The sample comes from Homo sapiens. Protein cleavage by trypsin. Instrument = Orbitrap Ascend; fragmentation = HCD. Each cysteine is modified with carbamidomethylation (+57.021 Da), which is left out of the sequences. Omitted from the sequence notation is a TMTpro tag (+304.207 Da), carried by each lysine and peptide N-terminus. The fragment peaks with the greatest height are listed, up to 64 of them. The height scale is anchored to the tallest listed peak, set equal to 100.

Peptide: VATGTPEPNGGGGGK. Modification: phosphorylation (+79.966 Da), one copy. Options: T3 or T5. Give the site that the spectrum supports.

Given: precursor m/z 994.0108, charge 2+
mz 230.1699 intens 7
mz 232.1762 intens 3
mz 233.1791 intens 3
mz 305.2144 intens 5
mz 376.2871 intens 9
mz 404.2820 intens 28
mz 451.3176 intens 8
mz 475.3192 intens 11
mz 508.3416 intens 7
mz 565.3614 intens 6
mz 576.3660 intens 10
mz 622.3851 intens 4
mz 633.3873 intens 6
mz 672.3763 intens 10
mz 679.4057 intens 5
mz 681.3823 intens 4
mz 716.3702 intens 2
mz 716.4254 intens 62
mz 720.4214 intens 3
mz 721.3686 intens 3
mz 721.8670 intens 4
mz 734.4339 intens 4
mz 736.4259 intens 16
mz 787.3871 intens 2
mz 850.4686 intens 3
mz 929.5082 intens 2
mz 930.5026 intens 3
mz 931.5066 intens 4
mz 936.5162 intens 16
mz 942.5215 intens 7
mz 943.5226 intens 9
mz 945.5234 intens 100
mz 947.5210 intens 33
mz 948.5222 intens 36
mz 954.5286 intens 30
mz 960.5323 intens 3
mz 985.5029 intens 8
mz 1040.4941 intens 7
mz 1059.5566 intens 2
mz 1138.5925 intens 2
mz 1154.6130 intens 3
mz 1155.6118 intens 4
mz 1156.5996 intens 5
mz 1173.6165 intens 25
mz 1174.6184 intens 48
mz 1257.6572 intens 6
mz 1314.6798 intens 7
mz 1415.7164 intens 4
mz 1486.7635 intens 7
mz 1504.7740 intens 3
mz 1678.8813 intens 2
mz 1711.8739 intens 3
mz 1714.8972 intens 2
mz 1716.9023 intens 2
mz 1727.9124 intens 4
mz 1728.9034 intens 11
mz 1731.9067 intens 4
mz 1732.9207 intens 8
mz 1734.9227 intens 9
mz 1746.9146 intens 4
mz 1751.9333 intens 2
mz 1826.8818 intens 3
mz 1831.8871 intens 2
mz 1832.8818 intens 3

With the modification on T5 there is a fit to b3 at 576.3660 and b4 at 633.3873; with it on T3 there is not. T5 carries the modification: VATGT(+79.97)PEPNGGGGGK.

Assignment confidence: 99%
Peak assignments: [(305.2144, "tag ion"), (376.2871, "a1"), (404.2820, "b1"), (451.3176, "y1"), (475.3192, "b2"), (508.3416, "y2"), (565.3614, "y3"), (576.3660, "b3"), (622.3851, "y4"), (633.3873, "b4"), (679.4057, "y5"), (716.4254, "b5-H3PO4"), (736.4259, "y6"), (850.4686, "y7"), (930.5026, "y8-NH3"), (942.5215, "b7-H3PO4"), (947.5210, "y8"), (948.5222, "y8 13C"), (985.5029, "precursor-NH3(2+)"), (1040.4941, "b7"), (1155.6118, "y10-H2O"), (1156.5996, "y10-NH3"), (1173.6165, "y10")]